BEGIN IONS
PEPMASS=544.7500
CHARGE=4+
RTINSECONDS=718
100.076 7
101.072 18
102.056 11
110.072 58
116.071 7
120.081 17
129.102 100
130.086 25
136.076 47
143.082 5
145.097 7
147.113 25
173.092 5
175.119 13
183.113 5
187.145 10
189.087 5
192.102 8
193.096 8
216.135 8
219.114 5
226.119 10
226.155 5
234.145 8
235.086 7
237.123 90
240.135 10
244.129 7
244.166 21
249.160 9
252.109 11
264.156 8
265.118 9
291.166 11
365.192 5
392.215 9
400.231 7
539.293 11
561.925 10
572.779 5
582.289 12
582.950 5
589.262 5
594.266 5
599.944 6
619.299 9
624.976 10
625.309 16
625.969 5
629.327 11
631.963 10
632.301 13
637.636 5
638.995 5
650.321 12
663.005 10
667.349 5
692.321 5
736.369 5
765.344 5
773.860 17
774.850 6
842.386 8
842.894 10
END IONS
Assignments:
- 147.113: y1+
- 234.145: y2+
- 291.166: y3+
- 392.215: y4+
- 736.369: y7+
- 572.779: y10++
- 629.327: y11++
- 773.860: y13++
- 842.386: y14++
- 561.925: y14+++
- 692.321: y17+++
- 265.118: b2+
- 129.102: y1-H2O+
- 130.086: y1-NH3+
- 216.135: y2-H2O+
- 765.344: y13-NH3++
- 237.123: a2+
- 102.056: imm E
- 110.072: imm H
- 136.076: imm Y
- 842.894: y14++ 13C
Call: TYLN(+0.98)HC(+57.02)ELHRDAC(+57.02)LTGSK
Estimated confidence: 80%
Alternative assignments: TYLNHC(+57.02)ELHRDAC(+57.02)LTGSK isolated at M+1 (10%)
Protein: Follistatin-related protein 1 (FSTL1, Q12841)

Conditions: The analysed material came from Homo sapiens. Experimental condition: material: primary fibroblasts; treatment: interleukin 1-beta; extract: cytoplasmic fraction; method: Q Exactive, data-dependent, label-free. Enzyme used for proteolysis: trypsin. Fragmentation: HCD.